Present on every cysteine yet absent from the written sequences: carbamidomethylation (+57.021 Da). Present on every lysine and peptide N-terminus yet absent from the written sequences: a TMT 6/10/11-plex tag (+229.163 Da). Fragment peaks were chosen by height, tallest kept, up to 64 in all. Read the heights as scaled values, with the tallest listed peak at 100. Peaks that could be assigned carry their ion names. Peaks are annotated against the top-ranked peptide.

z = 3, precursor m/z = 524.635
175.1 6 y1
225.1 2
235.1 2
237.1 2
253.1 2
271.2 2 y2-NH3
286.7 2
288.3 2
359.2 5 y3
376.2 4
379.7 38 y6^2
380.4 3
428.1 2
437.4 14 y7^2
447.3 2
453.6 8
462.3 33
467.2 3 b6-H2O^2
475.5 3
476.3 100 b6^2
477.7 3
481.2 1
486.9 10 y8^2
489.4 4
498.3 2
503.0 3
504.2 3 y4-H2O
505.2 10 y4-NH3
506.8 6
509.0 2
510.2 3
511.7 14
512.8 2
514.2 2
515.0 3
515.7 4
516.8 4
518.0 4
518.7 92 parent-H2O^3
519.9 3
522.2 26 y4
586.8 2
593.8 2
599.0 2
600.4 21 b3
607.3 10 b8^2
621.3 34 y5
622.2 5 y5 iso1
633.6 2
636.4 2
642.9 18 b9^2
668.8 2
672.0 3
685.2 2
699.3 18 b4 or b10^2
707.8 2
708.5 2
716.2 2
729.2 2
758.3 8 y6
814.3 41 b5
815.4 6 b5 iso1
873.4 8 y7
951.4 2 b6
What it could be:
  AWLVDHVYAIR	99%
Molecular formula: C72[13C]4H115N18[15N]O17
Theoretical neutral mass: 1570.8823 Da
Explained intensity: 76%
Specificity: one end was not made by the enzyme

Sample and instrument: The sample was taken from Mus musculus. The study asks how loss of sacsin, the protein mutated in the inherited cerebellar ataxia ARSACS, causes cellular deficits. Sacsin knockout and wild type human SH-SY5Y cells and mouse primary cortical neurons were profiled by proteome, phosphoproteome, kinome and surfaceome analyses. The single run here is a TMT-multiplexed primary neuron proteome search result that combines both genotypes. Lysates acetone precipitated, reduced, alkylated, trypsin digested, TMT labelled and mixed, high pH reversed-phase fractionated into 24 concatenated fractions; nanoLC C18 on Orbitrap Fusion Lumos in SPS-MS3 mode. The sample was digested using trypsin. Frag. method: CID. Expect fragment mass errors of up to 0.5 m/z.